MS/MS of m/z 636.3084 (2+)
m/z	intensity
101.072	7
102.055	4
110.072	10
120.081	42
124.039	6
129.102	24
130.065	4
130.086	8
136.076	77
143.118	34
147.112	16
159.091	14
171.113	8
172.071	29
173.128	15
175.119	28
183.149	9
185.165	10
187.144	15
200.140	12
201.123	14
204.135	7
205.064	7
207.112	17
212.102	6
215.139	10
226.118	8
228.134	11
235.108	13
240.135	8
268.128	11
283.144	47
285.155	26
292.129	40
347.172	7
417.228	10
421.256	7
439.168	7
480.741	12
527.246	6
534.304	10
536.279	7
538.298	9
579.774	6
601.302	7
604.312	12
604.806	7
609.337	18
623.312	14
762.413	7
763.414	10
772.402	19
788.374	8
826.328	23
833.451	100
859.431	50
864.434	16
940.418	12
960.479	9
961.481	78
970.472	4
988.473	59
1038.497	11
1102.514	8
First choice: YAGM(+15.99)PISDVFR (0.99)
Modified residues: oxidation on M4
Monoisotopic mass: 1270.6016 Da
Precursor error: +0.5 ppm
Matched intensity: 33%
Bond coverage: 7 of 10
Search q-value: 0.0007
Protein match: ATP citrate synthase (acl1, A0A8S8ZNB4)
Position in protein: 414-424
Taxon: Sordaria macrospora
Order not fixed by the main ion series: Y1-A2, P5-I6, V9-F10
Fragment annotation:
101.072	7	unassigned
102.055	4	unassigned
110.072	10	unassigned
120.081	42	immonium F
124.039	6	unassigned
129.102	24	unassigned
130.065	4	unassigned
130.086	8	unassigned
136.076	77	immonium Y
143.118	34	unassigned
147.112	16	unassigned
159.091	14	unassigned
171.113	8	unassigned
172.071	29	unassigned
173.128	15	unassigned
175.119	28	y1
183.149	9	unassigned
185.165	10	unassigned
187.144	15	unassigned
200.140	12	unassigned
201.123	14	unassigned
204.135	7	unassigned
205.064	7	unassigned
207.112	17	a2
212.102	6	unassigned
215.139	10	unassigned
226.118	8	unassigned
228.134	11	unassigned
235.108	13	b2
240.135	8	unassigned
268.128	11	unassigned
283.144	47	unassigned
285.155	26	unassigned
292.129	40	b3
347.172	7	unassigned
417.228	10	y7++
421.256	7	y3
439.168	7	b4
480.741	12	unassigned
527.246	6	unassigned
534.304	10	unassigned
536.279	7	y4
538.298	9	unassigned
579.774	6	unassigned
601.302	7	unassigned
604.312	12	parent-CH4SO++
604.806	7	unassigned
609.337	18	unassigned
623.312	14	y5
762.413	7	unassigned
763.414	10	unassigned
772.402	19	unassigned
788.374	8	unassigned
826.328	23	unassigned
833.451	100	y7
859.431	50	unassigned
864.434	16	unassigned
940.418	12	unassigned
960.479	9	unassigned
961.481	78	unassigned
970.472	4	unassigned
988.473	59	unassigned
1038.497	11	unassigned
1102.514	8	unassigned

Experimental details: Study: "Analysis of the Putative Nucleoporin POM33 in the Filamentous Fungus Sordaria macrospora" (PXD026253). The sample material stems from Sordaria macrospora. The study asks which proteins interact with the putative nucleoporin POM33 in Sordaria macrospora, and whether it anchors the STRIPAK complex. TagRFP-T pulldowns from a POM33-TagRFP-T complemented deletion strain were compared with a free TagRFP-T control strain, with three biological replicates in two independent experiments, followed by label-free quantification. Experimental condition: material: mycelium; medium: biomalt maize medium (BMM), liquid; time: 3 days growth; extract: anti-TagRFP-T pulldown, in-gel tryptic digest. Proteins were proteolysed with trypsin. Mass spectrometer used: Q Exactive HF. Charge deconvolution was applied to those fragments whose charge was readable.